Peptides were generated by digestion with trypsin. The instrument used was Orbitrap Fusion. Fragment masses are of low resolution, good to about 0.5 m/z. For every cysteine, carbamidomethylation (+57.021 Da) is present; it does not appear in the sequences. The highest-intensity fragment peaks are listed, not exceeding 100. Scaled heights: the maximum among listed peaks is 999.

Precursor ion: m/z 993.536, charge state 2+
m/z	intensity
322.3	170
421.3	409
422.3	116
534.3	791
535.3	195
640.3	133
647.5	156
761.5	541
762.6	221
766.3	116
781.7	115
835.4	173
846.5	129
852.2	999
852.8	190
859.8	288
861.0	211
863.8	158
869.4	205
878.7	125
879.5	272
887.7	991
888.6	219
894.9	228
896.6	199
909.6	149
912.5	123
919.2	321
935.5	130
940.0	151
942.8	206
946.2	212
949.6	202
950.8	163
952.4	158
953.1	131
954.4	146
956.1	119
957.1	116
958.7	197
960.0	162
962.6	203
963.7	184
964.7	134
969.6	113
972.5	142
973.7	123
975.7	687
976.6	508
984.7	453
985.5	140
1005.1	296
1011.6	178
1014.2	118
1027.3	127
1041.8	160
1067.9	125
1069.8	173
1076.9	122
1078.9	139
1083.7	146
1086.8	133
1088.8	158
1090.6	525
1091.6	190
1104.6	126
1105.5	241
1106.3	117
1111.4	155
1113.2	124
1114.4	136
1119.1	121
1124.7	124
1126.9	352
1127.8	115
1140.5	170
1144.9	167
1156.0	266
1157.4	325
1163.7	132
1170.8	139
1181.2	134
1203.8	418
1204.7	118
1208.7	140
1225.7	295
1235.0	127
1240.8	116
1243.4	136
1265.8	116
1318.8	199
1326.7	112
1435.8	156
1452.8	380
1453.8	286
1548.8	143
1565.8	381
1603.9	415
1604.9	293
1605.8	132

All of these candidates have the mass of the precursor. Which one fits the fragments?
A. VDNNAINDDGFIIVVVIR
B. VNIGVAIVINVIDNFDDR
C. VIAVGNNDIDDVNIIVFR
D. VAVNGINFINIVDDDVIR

C, that is, VIAVGNNDIDDVNIIVFR. Matched b and y ions: 1 for A, 4 for B, 19 for C and 2 for D.

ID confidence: firm, 99%
Interpreted peaks: y2 at 322.3, y3 at 421.3, y4 at 534.3, y4+i at 535.3, y5 at 647.5, y6 at 761.5, y6+i at 762.6, y15(2+) at 852.2, b9-17 at 879.5, y16(2+) at 887.7, b9 at 896.6, y8 at 975.7, y8+i at 976.6, precursor-18(2+) at 984.7, b10 at 1011.6, y9 at 1090.6, y9+i at 1091.6, y10 at 1203.8, y10+i at 1204.7, b12-17 at 1208.7, b12 at 1225.7, y11 at 1318.8, b14-17 at 1435.8, b14 at 1452.8, b14+i at 1453.8, b15 at 1565.8, y14 at 1603.9, y14+i at 1604.9